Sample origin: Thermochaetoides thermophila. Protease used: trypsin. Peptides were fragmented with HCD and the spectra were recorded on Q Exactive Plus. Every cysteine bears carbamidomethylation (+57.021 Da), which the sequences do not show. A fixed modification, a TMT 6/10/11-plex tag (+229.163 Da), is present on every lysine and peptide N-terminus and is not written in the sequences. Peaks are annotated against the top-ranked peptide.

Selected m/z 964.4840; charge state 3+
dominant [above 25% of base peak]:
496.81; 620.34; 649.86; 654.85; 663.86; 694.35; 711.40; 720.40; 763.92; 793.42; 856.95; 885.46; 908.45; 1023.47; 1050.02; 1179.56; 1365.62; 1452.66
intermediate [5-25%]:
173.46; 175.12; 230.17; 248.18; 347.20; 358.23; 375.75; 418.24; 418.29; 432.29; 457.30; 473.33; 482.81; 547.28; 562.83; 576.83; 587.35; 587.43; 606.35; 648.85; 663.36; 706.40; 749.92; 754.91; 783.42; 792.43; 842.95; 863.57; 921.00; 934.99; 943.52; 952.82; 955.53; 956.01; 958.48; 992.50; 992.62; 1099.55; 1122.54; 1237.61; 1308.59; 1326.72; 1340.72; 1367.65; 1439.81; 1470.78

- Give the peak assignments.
  y1+ +R = 175.12 | y3+ +AT = 347.20 | y4+ +A = 418.24 | y5+ +E = 547.28 | y6+ +F = 694.35 | y7+ +V = 793.42 | y8+ +D = 908.45 | y9+ +D = 1023.47 | y10+ +V = 1122.54 | y11+ +G = 1179.56 | y12+ +E = 1308.59 | y13+ +G = 1365.62 | y14+ +S = 1452.66 | b1+ +K = 587.43 | b2++ +Y = 375.75 | b3+ +L = 863.57 | b3++ = 432.29 | b4+ +E = 992.62 | b4++ = 496.81 | b5++ +C = 576.83 | b6++ +S = 620.34 | b7+ +S = 1326.72 | b7++ = 663.86 | b8++ +L = 720.40 | b9++ +S = 763.92 | b10++ +G = 792.43 | b11++ +E = 856.95 | b12++ +G = 885.46 | b13++ +V = 934.99 | b14++ +D = 992.50 | b15++ +D = 1050.02 | b16++ +V = 1099.55 | b18++ +FE = 1237.61 | b7-H2O++ = 654.85 | b8-H2O++ = 711.40 | b9-H2O++ = 754.91 | b10-H2O++ = 783.42 | parent-H2O+++ = 958.48 | cleaved tag = 230.17

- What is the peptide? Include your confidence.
  #1 KYLECSSLSGEGVDDVFEAATR, probability 0.99